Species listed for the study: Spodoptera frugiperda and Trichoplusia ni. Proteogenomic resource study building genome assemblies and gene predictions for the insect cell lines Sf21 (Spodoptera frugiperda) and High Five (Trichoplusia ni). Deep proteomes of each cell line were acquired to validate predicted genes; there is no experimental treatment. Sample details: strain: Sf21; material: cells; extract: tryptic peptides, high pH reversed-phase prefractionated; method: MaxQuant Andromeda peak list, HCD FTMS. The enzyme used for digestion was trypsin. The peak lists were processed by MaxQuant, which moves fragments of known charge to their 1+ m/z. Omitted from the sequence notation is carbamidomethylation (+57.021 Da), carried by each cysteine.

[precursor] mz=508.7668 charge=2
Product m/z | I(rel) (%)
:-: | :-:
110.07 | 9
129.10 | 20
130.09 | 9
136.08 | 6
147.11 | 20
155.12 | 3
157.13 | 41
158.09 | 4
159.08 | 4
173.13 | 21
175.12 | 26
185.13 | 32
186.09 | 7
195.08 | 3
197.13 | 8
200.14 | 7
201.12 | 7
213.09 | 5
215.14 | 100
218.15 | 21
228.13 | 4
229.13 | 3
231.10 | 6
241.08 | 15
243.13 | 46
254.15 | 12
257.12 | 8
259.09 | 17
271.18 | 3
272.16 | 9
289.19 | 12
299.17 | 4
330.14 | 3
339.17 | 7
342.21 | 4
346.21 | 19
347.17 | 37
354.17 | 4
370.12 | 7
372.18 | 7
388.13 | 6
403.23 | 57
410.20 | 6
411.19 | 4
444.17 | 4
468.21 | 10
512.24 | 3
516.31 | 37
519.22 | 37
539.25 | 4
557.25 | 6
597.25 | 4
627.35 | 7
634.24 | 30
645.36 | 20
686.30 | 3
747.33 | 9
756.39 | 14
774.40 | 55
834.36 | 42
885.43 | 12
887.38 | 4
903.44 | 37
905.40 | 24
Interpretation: IEEELGGAAK 99%
Mods: none; Theoretical neutral mass: 1015.5186 Da; Precursor error: +0.4 ppm; Matched intensity: 59%; Backbone bonds with an ion: 9 of 9; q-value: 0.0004; Measured neutral mass: 1015.519 Da
Peaks accounted for: y_1-H2O = 129.10 | y_1-NH3 = 130.09 | y_1 = 147.11 | internal-GGA = 186.09 | y_2-H2O = 200.14 | y_2-NH3 = 201.12 | a_2 = 215.14 | y_2 = 218.15 | internal-LGG = 228.13 | internal-EE-CO = 231.10 | internal-EE-H2O = 241.08 | b_2 = 243.13 | internal-GGAA = 257.12 | internal-EE = 259.09 | y_3-H2O = 271.18 | y_3-NH3 = 272.16 | y_3 = 289.19 | internal-LGGA = 299.17 | y_4 = 346.21 | b_3-H2O = 354.17 | internal-EEE-H2O = 370.12 | b_3 = 372.18 | internal-EEE = 388.13 | y_5 = 403.23 | y_6 = 516.31 | y_7-H2O = 627.35 | y_7 = 645.36 | y_8-H2O = 756.39 | y_8 = 774.40 | y_9-H2O = 885.43 | y_9 = 903.44